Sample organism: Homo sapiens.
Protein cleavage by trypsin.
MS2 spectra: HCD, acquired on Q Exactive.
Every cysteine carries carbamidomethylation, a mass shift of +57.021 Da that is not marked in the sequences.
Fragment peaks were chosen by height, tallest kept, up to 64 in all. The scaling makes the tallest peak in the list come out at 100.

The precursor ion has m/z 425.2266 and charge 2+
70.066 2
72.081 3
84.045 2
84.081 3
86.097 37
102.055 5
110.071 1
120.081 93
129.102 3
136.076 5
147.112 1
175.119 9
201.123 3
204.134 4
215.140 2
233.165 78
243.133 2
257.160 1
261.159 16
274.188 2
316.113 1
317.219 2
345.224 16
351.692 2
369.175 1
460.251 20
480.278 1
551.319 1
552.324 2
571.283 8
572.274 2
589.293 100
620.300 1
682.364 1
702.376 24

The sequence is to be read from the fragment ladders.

At charge 2+, a precursor m/z of 425.2266 gives a neutral mass of 848.439 Da.

y series read C-terminus first; origin at water plus a proton (19.018):
y1 175.119: +156.101 = R
y3 345.224: +170.105 = maybe A + V, or G + L/I; order not shown
y4 460.251: +115.027 = D
y5 589.293: +129.042 = E
y6 702.376: +113.083 = L/I
Taking the last y ion from MH+ leaves 147.07 = F

Putting the steps together: FLED<170.105>R. This is not a full sequence. Read L as L or I.

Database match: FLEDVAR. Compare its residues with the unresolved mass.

VA weighs 170.106, for the gap of 170.105.
The whole peptide comes to 848.439 Da, against 848.439 measured.

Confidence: very likely, 95%
Annotation: 72.081: immonium V, 84.045: immonium E-18, 86.097: immonium L/I, 102.055: immonium E, 120.081: immonium F, 175.119: y1, 215.140: LE-28 internal, 233.165: a2, 243.133: LE internal, 261.159: b2, 345.224: y3, 351.692: y6^2, 460.251: y4, 571.283: y5-18, 589.293: y5, 702.376: y6